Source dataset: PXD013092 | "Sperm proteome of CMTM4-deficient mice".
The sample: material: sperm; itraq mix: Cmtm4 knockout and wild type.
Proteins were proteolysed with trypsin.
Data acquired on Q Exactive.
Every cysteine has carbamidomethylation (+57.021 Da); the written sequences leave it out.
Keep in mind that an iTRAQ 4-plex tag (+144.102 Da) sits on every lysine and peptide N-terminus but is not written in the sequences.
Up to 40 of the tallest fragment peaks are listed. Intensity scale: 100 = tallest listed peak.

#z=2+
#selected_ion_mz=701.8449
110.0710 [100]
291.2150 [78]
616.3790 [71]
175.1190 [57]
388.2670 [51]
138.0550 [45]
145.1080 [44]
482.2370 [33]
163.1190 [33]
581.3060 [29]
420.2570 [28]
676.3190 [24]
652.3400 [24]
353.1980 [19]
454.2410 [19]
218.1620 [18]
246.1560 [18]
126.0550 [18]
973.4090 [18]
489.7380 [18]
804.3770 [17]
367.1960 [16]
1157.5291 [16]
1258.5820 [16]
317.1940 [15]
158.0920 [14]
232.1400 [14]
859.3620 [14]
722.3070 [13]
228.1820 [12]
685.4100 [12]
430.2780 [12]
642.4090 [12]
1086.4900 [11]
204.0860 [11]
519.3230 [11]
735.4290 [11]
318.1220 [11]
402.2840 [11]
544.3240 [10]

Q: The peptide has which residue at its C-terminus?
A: Arginine, written R.

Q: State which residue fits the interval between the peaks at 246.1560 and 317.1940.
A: Delta = 71.0380; match: alanine (A) (residue mass 71.0371).

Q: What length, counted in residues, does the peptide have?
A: 10 residues long.

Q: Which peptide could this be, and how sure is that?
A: TALNHCNLCR
Conf.: 0.99
Runners-up: none

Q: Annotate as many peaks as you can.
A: y(1) at 175.1190, y(5) at 722.3070, y(6) at 859.3620, y(7) at 973.4090, y(8) at 1086.4900, y(9) at 1157.5291, b(1) at 246.1560, b(2) at 317.1940, b(3) at 430.2780, b(4) at 544.3240, y(1)-17 at 158.0920, y(2)-17 at 318.1220, a(1) at 218.1620, a(3) at 402.2840, H immonium at 110.0710, whole tag at 145.1080

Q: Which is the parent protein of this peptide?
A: Dynamin-like GTPase OPA1, mitochondrial (Opa1, P58281), residues 848 to 857; the same sequence is also encoded elsewhere (other genes: 1).

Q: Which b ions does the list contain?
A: b1, b2, b3 and b4.

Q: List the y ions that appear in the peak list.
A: y1, y5, y6, y7, y8 and y9.

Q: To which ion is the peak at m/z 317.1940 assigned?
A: The annotation at m/z 317.1940 is b(2), which stands for the first 2 residues (TA), charge 1+.